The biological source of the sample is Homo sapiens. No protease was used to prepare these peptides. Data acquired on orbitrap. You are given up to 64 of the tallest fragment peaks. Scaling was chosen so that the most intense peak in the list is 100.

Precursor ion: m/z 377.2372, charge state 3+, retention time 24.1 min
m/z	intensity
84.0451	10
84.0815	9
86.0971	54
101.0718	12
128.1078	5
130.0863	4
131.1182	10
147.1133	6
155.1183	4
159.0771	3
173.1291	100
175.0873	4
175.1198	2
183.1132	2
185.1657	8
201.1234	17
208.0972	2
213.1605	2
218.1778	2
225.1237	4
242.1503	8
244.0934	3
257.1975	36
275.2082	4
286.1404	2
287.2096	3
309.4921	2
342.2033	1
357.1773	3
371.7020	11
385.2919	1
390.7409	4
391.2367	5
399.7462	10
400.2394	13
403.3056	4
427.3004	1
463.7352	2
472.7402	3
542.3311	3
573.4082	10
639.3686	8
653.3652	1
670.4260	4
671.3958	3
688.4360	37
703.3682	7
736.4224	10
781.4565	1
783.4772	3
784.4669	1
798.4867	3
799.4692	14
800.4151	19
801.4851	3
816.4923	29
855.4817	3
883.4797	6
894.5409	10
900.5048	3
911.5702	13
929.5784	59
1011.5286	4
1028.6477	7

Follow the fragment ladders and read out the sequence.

The 3+ precursor ion, m/z 377.2372, has neutral mass 1128.690 Da.

The y ladder begins at 19.018 (water plus a proton) and is read from the C-terminus:
y1 147.1133: +128.0955 = K
y2 275.2082: +128.0949 = K
y3 403.3056: +128.0974 = K
y5 573.4082: +170.1026 = a gap (could be A + V, or G + L/I, in either order)
y6 688.4360: +115.0278 = D
y7 816.4923: +128.0563 = Q
y8 929.5784: +113.0861 = L/I
y9 1028.6477: +99.0693 = V
Whole peptide (MH+) minus the last y ion: 101.05 = T

From these steps alone: TVLQD{170.1026}KKK. Leu and Ile weigh the same, so both are written L.

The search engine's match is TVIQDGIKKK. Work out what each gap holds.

GI accounts for the 170.1026 gap (calc. 170.106).
Total: 1128.687 Da calculated, 1128.690 Da from the precursor.

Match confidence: 99%
Interpreted peaks: [(84.0451, "immonium Q-NH3"), (84.0815, "immonium K-NH3"), (86.0971, "immonium L/I"), (101.0718, "immonium Q"), (130.0863, "y(1)-NH3+"), (147.1133, "y(1)+"), (173.1291, "a(2)+"), (183.1132, "b(2)-H2O+"), (185.1657, "VI-CO internal"), (201.1234, "b(2)+"), (213.1605, "VI internal"), (242.1503, "IQ internal"), (244.0934, "QD internal"), (257.1975, "y(2)-H2O+"), (275.2082, "y(2)+"), (286.1404, "DGI internal"), (287.2096, "y(5)++"), (357.1773, "IQD internal"), (385.2919, "y(3)-H2O+"), (399.7462, "y(7)-H2O++"), (400.2394, "y(7)-NH3++"), (403.3056, "y(3)+"), (427.3004, "GIKK internal"), (573.4082, "y(5)+"), (670.4260, "y(6)-H2O+"), (688.4360, "y(6)+"), (798.4867, "y(7)-H2O+"), (799.4692, "y(7)-NH3+"), (816.4923, "y(7)+"), (911.5702, "y(8)-H2O+"), (929.5784, "y(8)+"), (1028.6477, "y(9)+")]